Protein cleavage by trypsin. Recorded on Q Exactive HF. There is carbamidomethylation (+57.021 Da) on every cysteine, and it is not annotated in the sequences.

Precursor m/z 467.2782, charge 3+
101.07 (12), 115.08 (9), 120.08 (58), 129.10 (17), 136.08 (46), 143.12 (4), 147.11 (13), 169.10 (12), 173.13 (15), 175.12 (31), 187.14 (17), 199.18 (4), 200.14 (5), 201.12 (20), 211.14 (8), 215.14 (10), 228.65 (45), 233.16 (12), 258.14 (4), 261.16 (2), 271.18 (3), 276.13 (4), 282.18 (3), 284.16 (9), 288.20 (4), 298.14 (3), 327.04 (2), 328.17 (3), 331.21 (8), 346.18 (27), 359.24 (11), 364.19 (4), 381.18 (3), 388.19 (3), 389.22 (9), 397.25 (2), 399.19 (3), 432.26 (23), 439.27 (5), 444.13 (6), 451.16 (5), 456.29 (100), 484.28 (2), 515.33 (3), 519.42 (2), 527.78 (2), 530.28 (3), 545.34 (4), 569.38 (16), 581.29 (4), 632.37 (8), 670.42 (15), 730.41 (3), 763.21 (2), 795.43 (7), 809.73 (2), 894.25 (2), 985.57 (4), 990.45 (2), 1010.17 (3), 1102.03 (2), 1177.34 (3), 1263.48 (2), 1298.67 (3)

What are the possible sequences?
ISTLN(deam)SLTLPALR, 99%

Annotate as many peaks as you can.
mz,ion
169.10,int(PA)
173.13,a2
175.12,y1
187.14,int(TL-CO)
201.12,b2
211.14,int(LP)
215.14,int(TL)
228.65,y4^2
271.18,y2-NH3
282.18,int(LPA)
284.16,b3-H2O
288.20,y2
359.24,y3
397.25,b4-H2O
439.27,y4-NH3
456.29,y4
484.28,y9-H2O^2
530.28,b5
569.38,y5
670.42,y6
985.57,y9